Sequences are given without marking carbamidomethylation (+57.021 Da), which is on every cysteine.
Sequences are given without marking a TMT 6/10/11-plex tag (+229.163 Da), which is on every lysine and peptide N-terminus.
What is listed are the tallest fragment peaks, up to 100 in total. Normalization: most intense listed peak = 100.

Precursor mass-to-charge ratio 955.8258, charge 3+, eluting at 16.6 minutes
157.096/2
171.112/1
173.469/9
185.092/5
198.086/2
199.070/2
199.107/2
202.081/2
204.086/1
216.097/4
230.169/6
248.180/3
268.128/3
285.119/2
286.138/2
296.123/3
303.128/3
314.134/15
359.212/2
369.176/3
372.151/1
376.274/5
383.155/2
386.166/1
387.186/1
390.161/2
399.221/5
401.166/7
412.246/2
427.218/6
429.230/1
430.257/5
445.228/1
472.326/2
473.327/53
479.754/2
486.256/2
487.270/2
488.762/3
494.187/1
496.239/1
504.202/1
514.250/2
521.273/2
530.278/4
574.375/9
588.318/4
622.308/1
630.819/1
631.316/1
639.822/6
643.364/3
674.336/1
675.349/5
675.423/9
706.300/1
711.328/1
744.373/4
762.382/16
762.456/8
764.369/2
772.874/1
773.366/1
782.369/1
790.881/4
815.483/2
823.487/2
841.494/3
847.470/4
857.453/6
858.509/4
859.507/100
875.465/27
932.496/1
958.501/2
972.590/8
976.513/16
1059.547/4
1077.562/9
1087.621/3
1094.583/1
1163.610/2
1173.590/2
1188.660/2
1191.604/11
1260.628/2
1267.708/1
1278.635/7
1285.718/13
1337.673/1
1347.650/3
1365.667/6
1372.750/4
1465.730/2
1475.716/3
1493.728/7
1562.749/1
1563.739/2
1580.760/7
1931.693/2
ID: EQTSSITTNSSQSPTDLPSTTPK [high, 99%]
Modifications: only the fixed ones; Chemical formula: C114[13C]8H203N29[15N]2O47; Precursor error: -3.5 ppm; Bonds covered: 22 of 22; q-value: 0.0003; Protein: DUF1776-domain-containing protein (CTHT_0059220, G0SD76); Protein's organism: Chaetomium thermophilum; Neutral mass: 2864.456 Da
Peak annotations:
| m/z | ion |
|---|---|
| 157.10 | int. SP-CO |
| 171.11 | int. PT-CO |
| 185.09 | int. SP |
| 198.09 | int. TN-H2O |
| 199.11 | int. PT |
| 202.08 | int. NS |
| 216.10 | int. TN |
| 230.17 | intact tag |
| 268.13 | int. SPT-H2O |
| 285.12 | int. TNS-H2O |
| 286.14 | int. SPT |
| 296.12 | int. PTD-H2O |
| 303.13 | int. TNS |
| 314.13 | int. PTD |
| 359.21 | b1 |
| 376.27 | y1 |
| 387.19 | int. PSTT |
| 390.16 | int. TNSS |
| 399.22 | int. LPST |
| 401.17 | int. SPTD |
| 427.22 | int. PTDL |
| 430.26 | y6^2+ |
| 473.33 | y2 |
| 487.27 | b2 |
| 574.38 | y3 |
| 588.32 | b3 |
| 643.36 | y10^2+ |
| 675.35 | b4 |
| 675.42 | y4 |
| 744.37 | b5-H2O |
| 762.38 | b5 |
| 762.46 | y5 |
| 841.49 | y6-H2O |
| 847.47 | a6 |
| 857.45 | b6-H2O |
| 859.51 | y6 |
| 875.47 | b6 |
| 958.50 | b7-H2O |
| 972.59 | y7 |
| 976.51 | b7 |
| 1059.55 | b8-H2O |
| 1077.56 | b8 |
| 1087.62 | y8 |
| 1163.61 | a9 |
| 1173.59 | b9-H2O |
| 1188.66 | y9 |
| 1191.60 | b9 |
| 1260.63 | b10-H2O |
| 1267.71 | y10-H2O |
| 1278.64 | b10 |
| 1285.72 | y10 |
| 1337.67 | a11 |
| 1347.65 | b11-H2O |
| 1365.67 | b11 |
| 1372.75 | y11 |
| 1465.73 | a12 |
| 1475.72 | b12-H2O |
| 1493.73 | b12 |
| 1562.75 | b13-H2O |
| 1563.74 | b13-NH3 |
| 1580.76 | b13 |

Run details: This sample is of Thermochaetoides thermophila origin. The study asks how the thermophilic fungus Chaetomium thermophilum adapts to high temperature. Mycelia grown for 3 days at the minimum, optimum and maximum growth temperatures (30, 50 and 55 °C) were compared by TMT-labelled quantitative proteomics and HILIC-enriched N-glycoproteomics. Sample details: strain: CGMCC 3.17990; material: mycelium; medium: CCM medium; time: 3 days growth; temperature: 30, 50 and 55 °C mixed in one TMT set; fraction: 13. Cleaved with trypsin. Recorded with HCD fragmentation (instrument: Q Exactive Plus).